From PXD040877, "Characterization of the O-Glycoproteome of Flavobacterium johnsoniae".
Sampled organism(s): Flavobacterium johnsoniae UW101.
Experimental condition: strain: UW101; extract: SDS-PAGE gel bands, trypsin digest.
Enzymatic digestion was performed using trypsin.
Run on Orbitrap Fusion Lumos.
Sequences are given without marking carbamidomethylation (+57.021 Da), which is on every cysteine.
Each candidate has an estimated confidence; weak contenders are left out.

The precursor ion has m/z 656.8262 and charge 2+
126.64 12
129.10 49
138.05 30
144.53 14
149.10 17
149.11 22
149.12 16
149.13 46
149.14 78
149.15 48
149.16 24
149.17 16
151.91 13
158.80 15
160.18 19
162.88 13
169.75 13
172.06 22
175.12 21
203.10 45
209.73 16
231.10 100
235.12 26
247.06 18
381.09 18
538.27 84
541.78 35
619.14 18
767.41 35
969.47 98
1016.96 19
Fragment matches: 175.12: y1+ +R; 538.27: y4+ +PHE; 767.41: y6+ +TK; 969.47: y8+ +SD; 541.78: y9++ +I; 231.10: b2+ +TE; 203.10: a2+; 235.12: int. PH
Peptide: TEISDTKPHER, probability 99%
Elemental formula: C54H89N17O21; Theoretical neutral mass: 1311.6419 Da; Explained intensity: 44%; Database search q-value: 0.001; Protein match: Transmembrane protein (Fjoh_3949, A5FCV4); Position in protein: 127-137; Order not fixed by the main ion series: T1-E2, S4-D5, T6-K7, P8-E10